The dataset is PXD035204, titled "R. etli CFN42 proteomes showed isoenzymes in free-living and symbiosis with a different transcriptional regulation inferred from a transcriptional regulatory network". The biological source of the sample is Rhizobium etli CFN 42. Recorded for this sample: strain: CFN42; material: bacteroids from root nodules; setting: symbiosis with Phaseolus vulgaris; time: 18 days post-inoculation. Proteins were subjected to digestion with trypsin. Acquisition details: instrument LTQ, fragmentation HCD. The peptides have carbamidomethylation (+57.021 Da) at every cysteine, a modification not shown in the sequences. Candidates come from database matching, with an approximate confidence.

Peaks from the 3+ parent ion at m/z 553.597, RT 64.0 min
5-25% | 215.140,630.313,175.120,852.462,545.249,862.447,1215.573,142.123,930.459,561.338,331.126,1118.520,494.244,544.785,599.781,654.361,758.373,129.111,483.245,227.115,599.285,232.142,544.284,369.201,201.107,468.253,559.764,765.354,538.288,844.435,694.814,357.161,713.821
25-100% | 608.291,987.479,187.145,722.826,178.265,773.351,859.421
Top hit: ITGGDPMGATQFNHGR, very high, 99%
Molecular formula: C69H107N23O23S
Theoretical neutral mass: 1657.7631 Da
Explained intensity: 71%
Cleavages seen: 13 of 15
Measured neutral mass: 1657.769 Da
Peak identities: 175.120 -> y1+, 187.145 -> a2+, 215.140 -> b2+, 232.142 -> y2+, 331.126 -> int TGGD, 357.161 -> int PMGA, 369.201 -> y3+, 483.245 -> y4+, 494.244 -> y9++, 559.764 -> y10++, 599.285 -> y11-H2O++, 599.781 -> y11-NH3++, 608.291 -> y11++, 630.313 -> y5+, 713.821 -> y14-H2O++, 722.826 -> y14++, 758.373 -> y6+, 773.351 -> y15++, 859.421 -> y7+, 930.459 -> y8+, 987.479 -> y9+, 1118.520 -> y10+, 1215.573 -> y11+
Another precursor seems to contribute: SRWDVSISR [z=2] - 545.249 -> b4+, 561.338 -> y5+, 844.435 -> b7+, 862.447 -> y7+